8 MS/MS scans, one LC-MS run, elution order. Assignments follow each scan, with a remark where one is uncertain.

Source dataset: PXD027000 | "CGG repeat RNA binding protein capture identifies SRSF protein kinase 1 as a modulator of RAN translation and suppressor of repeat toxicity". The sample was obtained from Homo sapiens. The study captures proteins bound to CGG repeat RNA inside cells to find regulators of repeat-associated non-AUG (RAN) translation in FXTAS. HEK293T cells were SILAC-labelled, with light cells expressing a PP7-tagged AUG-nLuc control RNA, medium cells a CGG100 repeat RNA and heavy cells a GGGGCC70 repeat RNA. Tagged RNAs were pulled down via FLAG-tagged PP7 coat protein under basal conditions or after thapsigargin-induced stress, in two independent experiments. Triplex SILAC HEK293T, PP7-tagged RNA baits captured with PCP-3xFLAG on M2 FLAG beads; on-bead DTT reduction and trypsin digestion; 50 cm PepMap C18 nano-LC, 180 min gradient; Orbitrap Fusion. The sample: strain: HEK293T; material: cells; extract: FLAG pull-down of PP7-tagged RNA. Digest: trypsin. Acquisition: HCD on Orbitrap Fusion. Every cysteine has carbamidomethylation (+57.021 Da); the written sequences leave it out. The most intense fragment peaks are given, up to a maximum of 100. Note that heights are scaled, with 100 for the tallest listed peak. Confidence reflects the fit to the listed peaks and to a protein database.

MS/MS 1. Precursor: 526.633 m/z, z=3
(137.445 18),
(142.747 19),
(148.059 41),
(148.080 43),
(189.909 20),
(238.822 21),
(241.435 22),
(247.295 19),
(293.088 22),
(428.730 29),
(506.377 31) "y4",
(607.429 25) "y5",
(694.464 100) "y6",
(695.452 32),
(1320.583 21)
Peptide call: HEK[+4.0251]EDGAISTIVLR[+6.0201]
Conf.: 60%
Runners-up: none found

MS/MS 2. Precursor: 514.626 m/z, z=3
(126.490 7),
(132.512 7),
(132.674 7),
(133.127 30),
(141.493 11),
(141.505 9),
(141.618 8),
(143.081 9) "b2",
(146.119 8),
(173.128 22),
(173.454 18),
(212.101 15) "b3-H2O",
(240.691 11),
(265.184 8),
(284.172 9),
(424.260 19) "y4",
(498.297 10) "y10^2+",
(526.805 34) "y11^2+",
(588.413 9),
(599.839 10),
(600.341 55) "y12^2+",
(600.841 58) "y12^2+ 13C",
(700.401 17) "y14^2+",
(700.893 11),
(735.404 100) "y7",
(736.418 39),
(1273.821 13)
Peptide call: AASIFGGAK[+4.0251]PVDTAAR[+6.0201]
Conf.: 90%
Runners-up: none found

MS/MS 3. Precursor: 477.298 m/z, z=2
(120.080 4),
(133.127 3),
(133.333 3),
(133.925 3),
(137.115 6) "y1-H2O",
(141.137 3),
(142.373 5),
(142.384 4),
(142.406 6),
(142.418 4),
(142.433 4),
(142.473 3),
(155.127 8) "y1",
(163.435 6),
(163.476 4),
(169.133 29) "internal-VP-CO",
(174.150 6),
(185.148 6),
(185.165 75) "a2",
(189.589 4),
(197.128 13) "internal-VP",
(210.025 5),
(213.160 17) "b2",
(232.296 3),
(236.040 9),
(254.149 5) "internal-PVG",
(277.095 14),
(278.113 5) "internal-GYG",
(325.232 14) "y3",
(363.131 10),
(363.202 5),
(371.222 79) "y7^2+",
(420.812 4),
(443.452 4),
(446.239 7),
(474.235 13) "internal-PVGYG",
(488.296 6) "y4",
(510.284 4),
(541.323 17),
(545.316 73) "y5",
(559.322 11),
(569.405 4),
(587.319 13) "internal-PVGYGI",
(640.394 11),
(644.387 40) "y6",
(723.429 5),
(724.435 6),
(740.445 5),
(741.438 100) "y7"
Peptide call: LVPVGYGIK[+8.0142]
Conf.: 99%
Runners-up: none found

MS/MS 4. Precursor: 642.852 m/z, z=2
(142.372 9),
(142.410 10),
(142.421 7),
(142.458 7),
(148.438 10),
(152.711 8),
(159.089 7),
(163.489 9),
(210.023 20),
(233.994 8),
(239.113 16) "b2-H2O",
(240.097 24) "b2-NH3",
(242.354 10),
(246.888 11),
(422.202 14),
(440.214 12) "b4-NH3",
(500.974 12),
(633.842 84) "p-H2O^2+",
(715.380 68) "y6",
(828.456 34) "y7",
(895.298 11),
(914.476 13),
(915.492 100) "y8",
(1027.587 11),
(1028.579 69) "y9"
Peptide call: QQISLATQMVR[+10.0083]
Conf.: 90%
Runners-up: none found

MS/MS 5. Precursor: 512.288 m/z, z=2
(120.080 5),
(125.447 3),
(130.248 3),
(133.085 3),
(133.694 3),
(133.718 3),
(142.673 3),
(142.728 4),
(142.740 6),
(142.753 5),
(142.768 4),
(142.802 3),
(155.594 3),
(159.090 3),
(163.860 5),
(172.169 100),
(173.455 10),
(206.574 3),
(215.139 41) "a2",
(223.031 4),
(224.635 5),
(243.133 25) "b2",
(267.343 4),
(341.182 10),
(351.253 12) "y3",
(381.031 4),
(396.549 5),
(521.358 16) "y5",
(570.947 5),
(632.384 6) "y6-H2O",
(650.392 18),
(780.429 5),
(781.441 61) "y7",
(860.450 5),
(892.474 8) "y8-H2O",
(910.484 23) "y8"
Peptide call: LEMEGITVK[+4.0251]
Conf.: 99%
Runners-up: none found

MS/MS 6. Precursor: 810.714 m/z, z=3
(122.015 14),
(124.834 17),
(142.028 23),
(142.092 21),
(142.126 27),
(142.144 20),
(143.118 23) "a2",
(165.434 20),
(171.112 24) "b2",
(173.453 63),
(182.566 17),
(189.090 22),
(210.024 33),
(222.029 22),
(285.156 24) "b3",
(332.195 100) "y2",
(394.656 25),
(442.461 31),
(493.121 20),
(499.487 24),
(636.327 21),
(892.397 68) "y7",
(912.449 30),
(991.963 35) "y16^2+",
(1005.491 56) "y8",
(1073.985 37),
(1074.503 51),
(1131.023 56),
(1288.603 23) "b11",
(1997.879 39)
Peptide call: VANYCSTHLLEHITTNEDFR[+10.0083]
Conf.: 90%
Runners-up: none found

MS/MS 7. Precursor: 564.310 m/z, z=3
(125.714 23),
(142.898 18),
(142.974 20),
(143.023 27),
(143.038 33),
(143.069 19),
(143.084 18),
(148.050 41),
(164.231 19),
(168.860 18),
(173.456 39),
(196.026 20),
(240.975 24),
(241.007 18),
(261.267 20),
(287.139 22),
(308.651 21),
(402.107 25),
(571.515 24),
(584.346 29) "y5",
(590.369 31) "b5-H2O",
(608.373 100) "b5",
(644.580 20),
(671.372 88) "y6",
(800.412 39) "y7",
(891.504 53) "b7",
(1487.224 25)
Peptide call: R[+10.0083]LQLSPWESSVVNR[+10.0083]
Conf.: 85%
Runners-up: none found

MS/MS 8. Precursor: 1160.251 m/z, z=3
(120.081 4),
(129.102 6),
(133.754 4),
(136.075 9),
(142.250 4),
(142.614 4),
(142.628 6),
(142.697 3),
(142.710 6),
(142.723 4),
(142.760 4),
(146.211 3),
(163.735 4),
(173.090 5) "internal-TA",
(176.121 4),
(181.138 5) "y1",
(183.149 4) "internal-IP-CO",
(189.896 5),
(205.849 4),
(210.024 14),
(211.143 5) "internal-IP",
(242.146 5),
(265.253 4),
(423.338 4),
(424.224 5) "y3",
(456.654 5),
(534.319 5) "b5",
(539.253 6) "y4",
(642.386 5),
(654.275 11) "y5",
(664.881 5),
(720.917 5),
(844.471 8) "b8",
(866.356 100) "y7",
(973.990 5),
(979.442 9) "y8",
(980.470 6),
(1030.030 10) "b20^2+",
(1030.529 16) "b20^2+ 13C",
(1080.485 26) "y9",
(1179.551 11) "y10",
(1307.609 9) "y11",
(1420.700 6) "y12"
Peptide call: K[+4.0251]INSSPNVNTTASGVEDLNIIQVTIPDDDNER[+6.0201]
Conf.: 90%
Runners-up: none found